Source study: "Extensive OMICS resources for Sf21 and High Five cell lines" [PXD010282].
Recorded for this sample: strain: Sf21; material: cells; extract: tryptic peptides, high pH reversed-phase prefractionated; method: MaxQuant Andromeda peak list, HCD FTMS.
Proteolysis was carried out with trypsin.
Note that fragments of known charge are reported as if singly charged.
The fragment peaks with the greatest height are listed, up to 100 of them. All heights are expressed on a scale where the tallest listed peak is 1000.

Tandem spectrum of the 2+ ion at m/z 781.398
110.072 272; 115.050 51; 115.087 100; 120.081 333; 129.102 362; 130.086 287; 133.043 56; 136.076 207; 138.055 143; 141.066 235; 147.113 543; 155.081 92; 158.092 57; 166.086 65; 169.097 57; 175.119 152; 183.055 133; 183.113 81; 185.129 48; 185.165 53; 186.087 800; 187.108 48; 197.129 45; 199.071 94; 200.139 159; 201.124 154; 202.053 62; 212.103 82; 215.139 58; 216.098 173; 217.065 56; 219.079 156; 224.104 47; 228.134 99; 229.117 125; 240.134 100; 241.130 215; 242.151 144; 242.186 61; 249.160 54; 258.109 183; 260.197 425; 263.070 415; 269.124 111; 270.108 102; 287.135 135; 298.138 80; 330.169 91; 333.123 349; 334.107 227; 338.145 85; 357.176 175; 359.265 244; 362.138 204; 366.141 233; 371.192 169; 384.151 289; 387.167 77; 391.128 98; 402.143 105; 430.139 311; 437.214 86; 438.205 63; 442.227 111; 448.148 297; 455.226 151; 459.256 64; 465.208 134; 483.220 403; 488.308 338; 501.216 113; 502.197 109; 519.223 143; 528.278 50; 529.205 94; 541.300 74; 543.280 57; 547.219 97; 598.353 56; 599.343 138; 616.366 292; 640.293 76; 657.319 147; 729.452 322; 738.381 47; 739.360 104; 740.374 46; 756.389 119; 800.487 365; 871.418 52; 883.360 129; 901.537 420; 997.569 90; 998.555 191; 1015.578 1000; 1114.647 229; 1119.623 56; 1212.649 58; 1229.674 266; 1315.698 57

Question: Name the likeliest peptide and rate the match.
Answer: GGAM[Oxidation]DVNTALQEVLK 0.99

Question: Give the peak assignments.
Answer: y9 (1015.578); b3 (186.087); y1 (147.113); y2 (260.197); y8 (901.537); int. M[Oxidation]D (263.070); b6-64 (483.220); y7 (800.487); y1-18 (129.102); b4 (333.123); y4 (488.308); y6 (729.452); b5-18 (430.139); b5 (448.148); y5 (616.366); b5-64 (384.151); y1-17 (130.086); y11 (1229.674); y3 (359.265); y10 (1114.647); int. AM[Oxidation]D (334.107); int. M[Oxidation]DV (362.138); y9-17 (998.555); int. QE (258.109); int. QEV (357.176); int. NT (216.098); int. LQE (371.192); int. AM[Oxidation] (219.079); int. EV-28 (201.124); int. LQ (242.151); a6 (519.223); y5-17 (599.343); int. NTA (287.135); int. EV (229.117); int. ALQE (442.227); b4-64 (269.124); int. GAM[Oxidation]D (391.128); b6 (547.219); b6-18 (529.205); y9-18 (997.569); y2-18 (242.186); y11-17 (1212.649); a3 (158.092); y5-18 (598.353); b2 (115.050); int. AL (185.129)

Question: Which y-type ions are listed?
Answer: y1, y2, y3, y4, y5, y6, y7, y8, y9, y10 and y11.

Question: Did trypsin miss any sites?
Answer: None present.